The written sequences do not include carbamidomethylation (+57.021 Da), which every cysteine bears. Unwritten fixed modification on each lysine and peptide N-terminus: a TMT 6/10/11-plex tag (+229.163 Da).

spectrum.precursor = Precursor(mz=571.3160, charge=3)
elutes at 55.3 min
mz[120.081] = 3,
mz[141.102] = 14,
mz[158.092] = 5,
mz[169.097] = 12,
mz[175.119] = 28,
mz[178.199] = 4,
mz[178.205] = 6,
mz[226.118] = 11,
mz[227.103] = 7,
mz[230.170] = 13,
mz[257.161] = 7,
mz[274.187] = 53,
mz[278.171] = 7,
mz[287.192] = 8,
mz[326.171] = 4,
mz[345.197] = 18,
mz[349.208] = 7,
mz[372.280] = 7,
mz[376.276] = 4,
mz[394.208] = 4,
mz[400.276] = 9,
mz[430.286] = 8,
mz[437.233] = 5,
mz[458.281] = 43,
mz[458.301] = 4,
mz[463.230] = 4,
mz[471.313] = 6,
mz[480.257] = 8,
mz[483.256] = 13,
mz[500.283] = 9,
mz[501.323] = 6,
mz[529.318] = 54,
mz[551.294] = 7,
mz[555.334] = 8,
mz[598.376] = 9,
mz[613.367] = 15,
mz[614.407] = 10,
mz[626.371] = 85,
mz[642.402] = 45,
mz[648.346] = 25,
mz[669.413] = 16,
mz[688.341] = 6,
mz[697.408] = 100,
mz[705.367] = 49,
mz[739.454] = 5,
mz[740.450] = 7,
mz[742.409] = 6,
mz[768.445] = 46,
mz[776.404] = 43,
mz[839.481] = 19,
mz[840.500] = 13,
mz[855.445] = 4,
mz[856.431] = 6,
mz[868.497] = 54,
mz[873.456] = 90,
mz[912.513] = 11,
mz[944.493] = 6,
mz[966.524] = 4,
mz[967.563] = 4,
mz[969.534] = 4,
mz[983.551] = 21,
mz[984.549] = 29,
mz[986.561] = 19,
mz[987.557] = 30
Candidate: DLPAAAAPAGPASFAR 99%
Mods: only the fixed ones
Precursor mass error: +0.3 ppm
Explained intensity: 59%
Bonds covered: 13 of 15
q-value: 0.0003
Measured neutral mass: 1710.926 Da
Identified fragments:
120.08  imm F
141.10  int(PA-CO)
158.09  y1-NH3
169.10  int(PA)
175.12  y1
226.12  int(PAG)
230.17  intact tag
345.20  b1
394.21  int(PAGPA)
430.29  a2
437.23  y9 2+
458.28  b2
463.23  y4-NH3
480.26  y4
551.29  y5
555.33  b3
598.38  a4
626.37  b4
648.35  y6
669.41  a5
688.34  y7-NH3
697.41  b5
705.37  y7
740.45  a6
768.45  b6
776.40  y8
839.48  b7
855.45  y9-H2O
856.43  y9-NH3
873.46  y9
944.49  y10
Likely interfering peptide: GIEIPEVR, charge 2, m/z 571.34; its peaks: y2 274.19, b2 400.28, y4 500.28, b3 529.32, y5 613.37, b4 642.40, b5 739.45, y6 742.41, b6 868.50, b7 967.56

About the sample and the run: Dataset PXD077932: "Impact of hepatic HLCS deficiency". Sample species: Mus musculus. Experimental condition: run type: fraction series; material: liver; genotype: Hlcs floxed; time: 24 h fasted; tmt mix: eGFP-injected control and iCre-injected Hlcs liver knockout; fraction: 14. Peptides were generated by digestion with trypsin. Instrument: Orbitrap Fusion Lumos (fragmentation by HCD).